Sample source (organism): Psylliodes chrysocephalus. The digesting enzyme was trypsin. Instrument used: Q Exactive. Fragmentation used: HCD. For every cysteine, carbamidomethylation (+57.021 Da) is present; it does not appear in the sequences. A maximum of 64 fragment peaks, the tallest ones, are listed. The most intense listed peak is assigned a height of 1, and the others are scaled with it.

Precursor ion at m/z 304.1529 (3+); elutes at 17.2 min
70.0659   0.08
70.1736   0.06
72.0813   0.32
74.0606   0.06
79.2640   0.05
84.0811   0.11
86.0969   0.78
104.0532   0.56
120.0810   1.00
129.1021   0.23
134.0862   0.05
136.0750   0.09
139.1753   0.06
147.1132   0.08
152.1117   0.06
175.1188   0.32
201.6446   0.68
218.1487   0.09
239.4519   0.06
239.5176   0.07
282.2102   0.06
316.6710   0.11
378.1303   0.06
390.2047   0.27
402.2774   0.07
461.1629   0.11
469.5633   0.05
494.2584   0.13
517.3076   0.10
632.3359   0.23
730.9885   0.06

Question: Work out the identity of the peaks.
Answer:
y1: 175.12
y2^2: 152.11
y3: 402.28
y3^2: 201.64
y4: 517.31
y5: 632.34
y5^2: 316.67
y6^2: 390.20
int(FDD): 378.13
immonium V: 72.08
immonium K-17: 84.08
immonium M: 104.05
immonium F: 120.08

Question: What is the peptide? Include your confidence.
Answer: MFDDVKR (confidence 99%)